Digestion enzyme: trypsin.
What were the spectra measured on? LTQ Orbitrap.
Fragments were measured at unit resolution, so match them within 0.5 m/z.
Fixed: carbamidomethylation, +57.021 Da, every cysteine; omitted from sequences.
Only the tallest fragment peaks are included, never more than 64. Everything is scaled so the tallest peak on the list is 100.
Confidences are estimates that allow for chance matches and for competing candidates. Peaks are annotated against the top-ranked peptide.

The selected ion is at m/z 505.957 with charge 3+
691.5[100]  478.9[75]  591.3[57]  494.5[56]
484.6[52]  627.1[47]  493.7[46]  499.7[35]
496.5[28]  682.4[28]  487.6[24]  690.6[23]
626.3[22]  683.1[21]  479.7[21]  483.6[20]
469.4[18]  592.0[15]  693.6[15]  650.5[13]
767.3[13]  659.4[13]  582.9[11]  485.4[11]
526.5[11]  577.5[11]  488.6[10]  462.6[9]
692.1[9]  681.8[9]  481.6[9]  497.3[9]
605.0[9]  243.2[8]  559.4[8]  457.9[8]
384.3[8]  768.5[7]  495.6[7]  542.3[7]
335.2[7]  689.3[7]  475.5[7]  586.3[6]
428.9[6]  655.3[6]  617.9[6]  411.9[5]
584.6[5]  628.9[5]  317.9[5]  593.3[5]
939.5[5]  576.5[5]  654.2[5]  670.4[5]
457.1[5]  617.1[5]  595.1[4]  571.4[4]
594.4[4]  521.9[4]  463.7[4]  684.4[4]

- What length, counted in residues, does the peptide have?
  The peptide is 13 residues long.

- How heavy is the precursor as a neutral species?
  The expression (m/z − 1.00728) × 3 evaluates to 1514.849 Da.

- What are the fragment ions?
  y(5) 577.5
y(8)(2+) 494.5
y(10)(2+) 591.3
y(11)(2+) 627.1
y(12)(2+) 691.5
b(3) 335.2
b(8) 939.5
y(5)-H2O 559.4
y(8)-H2O(2+) 485.4
b(12)(2+) or y(12)-H2O(2+) 682.4

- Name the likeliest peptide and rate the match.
  K[Label:13C(6)]EAPPM[Oxidation]EK[Label:13C(6)]PEVVK[Label:13C(6)], strong, 95%

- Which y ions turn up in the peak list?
  y5, y8, y10, y11 and y12.

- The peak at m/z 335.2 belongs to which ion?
  Identity of m/z 335.2: b(3) - the first 3 residues (KEA), charge 1+.

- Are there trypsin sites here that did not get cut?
  Zero missed sites.

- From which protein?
  Small ribosomal subunit protein uS19 (Rps15, P62843), residues 65 to 77.